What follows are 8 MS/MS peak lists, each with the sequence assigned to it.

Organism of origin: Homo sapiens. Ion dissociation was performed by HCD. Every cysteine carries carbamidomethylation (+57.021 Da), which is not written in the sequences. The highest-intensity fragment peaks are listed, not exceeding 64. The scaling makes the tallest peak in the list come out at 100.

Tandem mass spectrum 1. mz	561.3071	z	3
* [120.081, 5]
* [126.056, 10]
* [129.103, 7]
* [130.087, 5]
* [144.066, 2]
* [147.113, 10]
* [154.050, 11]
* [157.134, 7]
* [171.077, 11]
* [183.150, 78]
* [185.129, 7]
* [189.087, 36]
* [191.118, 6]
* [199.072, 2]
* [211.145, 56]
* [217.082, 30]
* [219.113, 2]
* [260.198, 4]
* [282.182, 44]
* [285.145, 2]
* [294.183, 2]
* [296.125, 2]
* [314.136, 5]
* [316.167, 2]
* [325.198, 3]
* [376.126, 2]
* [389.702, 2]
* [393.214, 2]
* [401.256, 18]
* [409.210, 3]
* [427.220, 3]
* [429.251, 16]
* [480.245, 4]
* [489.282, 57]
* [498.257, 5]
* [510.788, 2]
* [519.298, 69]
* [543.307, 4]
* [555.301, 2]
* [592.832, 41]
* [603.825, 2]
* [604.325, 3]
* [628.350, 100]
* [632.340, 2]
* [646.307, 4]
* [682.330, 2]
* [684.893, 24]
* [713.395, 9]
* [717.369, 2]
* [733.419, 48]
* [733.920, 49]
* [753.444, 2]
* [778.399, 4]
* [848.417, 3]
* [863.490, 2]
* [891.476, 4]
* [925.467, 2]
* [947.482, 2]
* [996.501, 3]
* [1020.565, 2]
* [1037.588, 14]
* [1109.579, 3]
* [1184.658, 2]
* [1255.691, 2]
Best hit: SEPLAFPARPGGAGNIK [99%]
What each peak is:
- Imm-F, 120.081
- y1-18, 129.103
- y1-17, 130.087
- y1, 147.113
- LA-28 internal, 157.134
- PL-28 internal, 183.150
- LA internal, 185.129
- a2, 189.087
- AF-28 internal, 191.118
- b2-18, 199.072
- PL internal, 211.145
- b2, 217.082
- AF internal, 219.113
- y2, 260.198
- PLA internal, 282.182
- b3-18, 296.125
- b3, 314.136
- AFP internal, 316.167
- PAR internal, 325.198
- b4-18, 409.210
- b4, 427.220
- PLAF internal, 429.251
- b5-18, 480.245
- y15^3, 489.282
- b5, 498.257
- y11-17^2, 510.788
- y11^2, 519.298
- prec-18^3, 555.301
- y12^2, 592.832
- y13^2, 628.350
- y14^2, 684.893
- y8, 713.395
- y15^2, 733.419
- y15^2 M+1, 733.920
- y11-17, 1020.565
- y11, 1037.588
- y12, 1184.658
- y13, 1255.691

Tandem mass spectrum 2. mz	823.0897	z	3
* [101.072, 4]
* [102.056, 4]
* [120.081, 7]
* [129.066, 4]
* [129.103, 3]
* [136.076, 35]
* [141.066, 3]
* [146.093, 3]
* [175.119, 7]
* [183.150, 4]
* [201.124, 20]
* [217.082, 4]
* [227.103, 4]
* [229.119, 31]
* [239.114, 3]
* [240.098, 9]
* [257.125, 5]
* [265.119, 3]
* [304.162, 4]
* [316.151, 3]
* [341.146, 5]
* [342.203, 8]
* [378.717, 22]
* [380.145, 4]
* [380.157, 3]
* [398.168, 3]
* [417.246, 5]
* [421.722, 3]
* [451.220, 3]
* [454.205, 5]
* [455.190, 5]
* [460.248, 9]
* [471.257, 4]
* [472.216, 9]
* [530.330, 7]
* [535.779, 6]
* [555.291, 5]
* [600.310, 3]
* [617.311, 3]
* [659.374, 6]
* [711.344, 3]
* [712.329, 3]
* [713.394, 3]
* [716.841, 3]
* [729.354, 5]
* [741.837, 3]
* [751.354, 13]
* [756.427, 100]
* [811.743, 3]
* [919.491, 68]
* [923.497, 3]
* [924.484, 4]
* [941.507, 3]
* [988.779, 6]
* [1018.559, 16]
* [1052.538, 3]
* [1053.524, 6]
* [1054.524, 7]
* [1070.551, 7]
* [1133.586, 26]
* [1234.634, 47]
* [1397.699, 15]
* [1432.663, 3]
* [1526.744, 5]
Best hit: (carb)-MLRDIIREYTDVYPEIIER [90%]
What each peak is:
- Imm-E, 102.056
- Imm-Y, 136.076
- y1, 175.119
- DI-28 internal, 201.124
- TD internal, 217.082
- PE internal, 227.103
- DI internal, 229.119
- YT internal, 265.119
- y2, 304.162
- TDV internal, 316.151
- DII internal, 342.203
- y6^2, 378.717
- YTD internal, 380.145
- y3, 417.246
- y7^2, 460.248
- y4, 530.330
- y5, 659.374
- y6, 756.427
- y7, 919.491
- y8, 1018.559
- y9, 1133.586
- y10, 1234.634
- y11, 1397.699
- y12, 1526.744

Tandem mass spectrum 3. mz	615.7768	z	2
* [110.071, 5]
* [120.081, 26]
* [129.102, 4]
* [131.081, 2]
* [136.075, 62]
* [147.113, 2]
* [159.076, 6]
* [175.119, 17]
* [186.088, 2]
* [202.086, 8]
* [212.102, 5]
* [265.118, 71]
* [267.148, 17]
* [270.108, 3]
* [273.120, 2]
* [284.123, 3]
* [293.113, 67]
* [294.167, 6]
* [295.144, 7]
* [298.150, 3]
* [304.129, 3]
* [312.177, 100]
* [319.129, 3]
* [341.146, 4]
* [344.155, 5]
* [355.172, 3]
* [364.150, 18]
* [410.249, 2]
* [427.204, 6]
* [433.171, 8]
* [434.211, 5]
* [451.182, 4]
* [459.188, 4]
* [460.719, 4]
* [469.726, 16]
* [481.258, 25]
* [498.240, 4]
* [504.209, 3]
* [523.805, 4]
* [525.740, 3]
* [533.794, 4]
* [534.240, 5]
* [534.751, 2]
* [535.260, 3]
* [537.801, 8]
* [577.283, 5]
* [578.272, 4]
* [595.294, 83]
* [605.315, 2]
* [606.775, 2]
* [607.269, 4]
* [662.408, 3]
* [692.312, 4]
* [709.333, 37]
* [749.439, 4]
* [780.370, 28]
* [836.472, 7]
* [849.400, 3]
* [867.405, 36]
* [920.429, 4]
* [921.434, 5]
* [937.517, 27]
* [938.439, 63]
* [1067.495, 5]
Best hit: YEASANPADHR [99%]
What each peak is:
- Imm-H, 110.071
- AS-28 internal, 131.081
- Imm-Y, 136.075
- AS internal, 159.076
- y1, 175.119
- AN internal, 186.088
- NP internal, 212.102
- a2, 265.118
- SAN internal, 273.120
- PAD internal, 284.123
- b2, 293.113
- y2-18, 294.167
- y5^2, 298.150
- y2, 312.177
- ASAN internal, 344.155
- y6^2, 355.172
- b3, 364.150
- y3, 427.204
- b4-18, 433.171
- y8^2, 434.211
- b4, 451.182
- y9-18^2, 460.719
- y9^2, 469.726
- y4, 498.240
- b5-18, 504.209
- y10^2, 534.240
- y5-18, 577.283
- y5-17, 578.272
- y5, 595.294
- prec-18^2, 606.775
- prec-17^2, 607.269
- y6-17, 692.312
- y6, 709.333
- y7, 780.370
- y8-18, 849.400
- y8, 867.405
- y9-18, 920.429
- y9, 938.439

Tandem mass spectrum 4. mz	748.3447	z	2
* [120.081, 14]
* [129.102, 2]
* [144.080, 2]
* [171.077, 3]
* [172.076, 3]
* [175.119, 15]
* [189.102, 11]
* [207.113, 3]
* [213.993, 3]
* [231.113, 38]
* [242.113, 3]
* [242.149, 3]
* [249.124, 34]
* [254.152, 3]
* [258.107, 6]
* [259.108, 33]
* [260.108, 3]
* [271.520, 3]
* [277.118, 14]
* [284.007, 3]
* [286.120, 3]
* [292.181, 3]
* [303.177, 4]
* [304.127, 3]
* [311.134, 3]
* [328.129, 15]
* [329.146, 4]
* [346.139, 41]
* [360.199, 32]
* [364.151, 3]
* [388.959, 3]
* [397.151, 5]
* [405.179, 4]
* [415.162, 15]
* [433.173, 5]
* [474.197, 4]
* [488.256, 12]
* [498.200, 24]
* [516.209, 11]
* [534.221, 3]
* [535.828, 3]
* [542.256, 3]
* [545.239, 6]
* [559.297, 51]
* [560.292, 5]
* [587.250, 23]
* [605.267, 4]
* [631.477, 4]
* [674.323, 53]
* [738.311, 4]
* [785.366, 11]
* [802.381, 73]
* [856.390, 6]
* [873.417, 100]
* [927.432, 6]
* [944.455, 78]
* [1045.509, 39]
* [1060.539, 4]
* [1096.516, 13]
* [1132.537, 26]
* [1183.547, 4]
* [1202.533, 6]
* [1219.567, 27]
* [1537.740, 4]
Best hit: (ac)-SFSSTAAQDAQGQR [99%]
What each peak is:
- Imm-F, 120.081
- y1, 175.119
- a2, 249.124
- b2-18, 259.108
- b2, 277.118
- y2, 303.177
- b3-18, 346.139
- y3, 360.199
- b3, 364.151
- b4-18, 433.173
- y4, 488.256
- b5-18, 534.221
- y5, 559.297
- y6, 674.323
- y7, 802.381
- y8-17, 856.390
- y8, 873.417
- y9-17, 927.432
- y9, 944.455
- y10, 1045.509
- y11, 1132.537
- y12-17, 1202.533
- y12, 1219.567

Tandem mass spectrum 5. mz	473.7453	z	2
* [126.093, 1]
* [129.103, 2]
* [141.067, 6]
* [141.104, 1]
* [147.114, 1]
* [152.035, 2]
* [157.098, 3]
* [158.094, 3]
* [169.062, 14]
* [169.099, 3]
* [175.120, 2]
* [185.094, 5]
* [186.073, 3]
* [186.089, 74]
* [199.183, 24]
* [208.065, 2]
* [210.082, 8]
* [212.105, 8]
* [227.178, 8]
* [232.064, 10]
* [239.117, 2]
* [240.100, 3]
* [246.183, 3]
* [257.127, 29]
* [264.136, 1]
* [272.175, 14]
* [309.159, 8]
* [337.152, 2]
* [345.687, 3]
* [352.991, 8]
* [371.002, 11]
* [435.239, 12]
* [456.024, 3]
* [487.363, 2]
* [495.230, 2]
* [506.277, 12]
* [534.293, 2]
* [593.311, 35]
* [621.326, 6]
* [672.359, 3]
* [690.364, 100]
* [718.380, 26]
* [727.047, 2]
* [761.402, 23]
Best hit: ANAPSAYPR [99%]
What each peak is:
- AP-28 internal, 141.104
- PS-28 internal, 157.098
- a2, 158.094
- b2-17, 169.062
- AP internal, 169.099
- y1, 175.120
- PS internal, 185.094
- b2, 186.089
- b3-18, 239.117
- b3-17, 240.100
- b3, 257.127
- y2, 272.175
- b4-17, 337.152
- y6^2, 345.687
- y3, 435.239
- b6-17, 495.230
- y4, 506.277
- y5, 593.311
- y6-18, 672.359
- y6, 690.364
- y7, 761.402

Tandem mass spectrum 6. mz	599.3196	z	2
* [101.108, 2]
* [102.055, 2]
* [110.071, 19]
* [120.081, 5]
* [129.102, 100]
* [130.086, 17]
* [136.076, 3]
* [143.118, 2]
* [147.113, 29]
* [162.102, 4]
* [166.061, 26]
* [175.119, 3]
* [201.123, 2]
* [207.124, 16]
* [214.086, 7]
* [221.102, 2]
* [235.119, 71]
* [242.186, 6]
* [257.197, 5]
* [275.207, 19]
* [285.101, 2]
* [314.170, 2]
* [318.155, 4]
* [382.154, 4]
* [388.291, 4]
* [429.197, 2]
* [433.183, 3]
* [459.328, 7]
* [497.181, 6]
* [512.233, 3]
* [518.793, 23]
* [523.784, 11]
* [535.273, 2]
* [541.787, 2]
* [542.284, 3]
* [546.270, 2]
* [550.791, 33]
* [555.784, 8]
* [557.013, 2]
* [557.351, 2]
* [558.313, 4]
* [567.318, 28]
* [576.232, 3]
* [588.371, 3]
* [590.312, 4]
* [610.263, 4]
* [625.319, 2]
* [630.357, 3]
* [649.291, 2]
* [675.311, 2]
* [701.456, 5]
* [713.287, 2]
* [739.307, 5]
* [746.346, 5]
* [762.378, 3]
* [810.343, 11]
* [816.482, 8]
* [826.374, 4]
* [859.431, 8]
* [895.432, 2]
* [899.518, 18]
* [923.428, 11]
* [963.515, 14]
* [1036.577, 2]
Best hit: PHM(ox)DIEALKK [99%]
What each peak is:
- Imm-K, 101.108
- Imm-E, 102.055
- Imm-H, 110.071
- y1-18, 129.102
- y1-17, 130.086
- y1, 147.113
- a2, 207.124
- b2, 235.119
- LK internal, 242.186
- y2-18, 257.197
- y2, 275.207
- HM(ox) internal, 285.101
- IEA internal, 314.170
- b3-64, 318.155
- b3, 382.154
- y3, 388.291
- DIEA internal, 429.197
- b4-64, 433.183
- y4, 459.328
- b4, 497.181
- y9-64^2, 518.793
- y9-18^2, 541.787
- b5-64, 546.270
- y9^2, 550.791
- prec-64^2, 567.318
- y5, 588.371
- prec-18^2, 590.312
- b5, 610.263
- b6-64, 675.311
- y6, 701.456
- b6, 739.307
- b7-64, 746.346
- b7, 810.343
- y7, 816.482
- b8-64, 859.431
- a8, 895.432
- y8-64, 899.518
- b8, 923.428
- y8, 963.515
- y9-64, 1036.577

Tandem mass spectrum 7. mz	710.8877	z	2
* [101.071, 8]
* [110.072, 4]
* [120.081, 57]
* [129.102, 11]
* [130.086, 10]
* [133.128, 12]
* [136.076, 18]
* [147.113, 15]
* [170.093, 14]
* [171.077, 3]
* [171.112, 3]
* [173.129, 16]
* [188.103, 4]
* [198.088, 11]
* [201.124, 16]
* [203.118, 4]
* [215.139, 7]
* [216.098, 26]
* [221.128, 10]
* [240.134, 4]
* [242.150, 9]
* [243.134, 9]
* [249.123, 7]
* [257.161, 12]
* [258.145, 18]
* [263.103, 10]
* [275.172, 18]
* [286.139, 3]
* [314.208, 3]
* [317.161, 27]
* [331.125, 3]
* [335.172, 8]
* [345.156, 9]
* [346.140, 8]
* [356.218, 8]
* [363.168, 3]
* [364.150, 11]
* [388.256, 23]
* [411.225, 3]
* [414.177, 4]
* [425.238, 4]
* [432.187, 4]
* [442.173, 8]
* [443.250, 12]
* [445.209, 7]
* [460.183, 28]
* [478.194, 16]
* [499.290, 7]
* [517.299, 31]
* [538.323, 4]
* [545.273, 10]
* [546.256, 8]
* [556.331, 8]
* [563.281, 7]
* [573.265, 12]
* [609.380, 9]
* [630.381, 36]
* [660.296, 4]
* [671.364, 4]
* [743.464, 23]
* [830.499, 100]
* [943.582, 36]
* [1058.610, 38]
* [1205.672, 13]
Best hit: GGTFDISILEIQK [99%]
What each peak is:
- Imm-Q, 101.071
- Imm-F, 120.081
- y1-18, 129.102
- y1-17, 130.086
- y1, 147.113
- IS-28 internal, 173.129
- a3, 188.103
- b3-18, 198.088
- IS internal, 201.124
- LE-28 internal, 215.139
- b3, 216.098
- TF-28 internal, 221.128
- IQ internal, 242.150
- LE internal, 243.134
- TF internal, 249.123
- y2-18, 257.161
- y2-17, 258.145
- FD internal, 263.103
- y2, 275.172
- ISI internal, 314.208
- a4, 335.172
- b4-18, 345.156
- TFD-18 internal, 346.140
- ILE internal, 356.218
- b4, 363.168
- TFD internal, 364.150
- y3, 388.256
- SILE internal, 443.250
- b5-18, 460.183
- b5, 478.194
- y4-18, 499.290
- y4, 517.299
- b6-18, 573.265
- y5, 630.381
- b7-18, 660.296
- y6, 743.464
- y7, 830.499
- y8, 943.582
- y9, 1058.610
- y10, 1205.672

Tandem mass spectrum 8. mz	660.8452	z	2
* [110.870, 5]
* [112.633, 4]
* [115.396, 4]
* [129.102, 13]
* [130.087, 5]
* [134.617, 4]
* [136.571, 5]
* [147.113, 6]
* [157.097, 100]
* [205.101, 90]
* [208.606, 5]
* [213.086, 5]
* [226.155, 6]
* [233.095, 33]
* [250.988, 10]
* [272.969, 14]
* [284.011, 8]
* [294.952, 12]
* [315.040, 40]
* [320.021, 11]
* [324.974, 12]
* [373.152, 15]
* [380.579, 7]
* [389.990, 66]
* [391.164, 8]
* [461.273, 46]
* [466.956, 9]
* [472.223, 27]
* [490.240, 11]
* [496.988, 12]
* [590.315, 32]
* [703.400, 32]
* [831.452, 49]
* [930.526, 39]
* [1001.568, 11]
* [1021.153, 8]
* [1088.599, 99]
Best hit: TMSAVQLESLNK [99%]
What each peak is:
- y1-18, 129.102
- y1-17, 130.087
- y1, 147.113
- a2, 205.101
- b2, 233.095
- b4-18, 373.152
- b4, 391.164
- y4, 461.273
- b5-18, 472.223
- b5, 490.240
- y5, 590.315
- y6, 703.400
- y7, 831.452
- y8, 930.526
- y9, 1001.568
- y10, 1088.599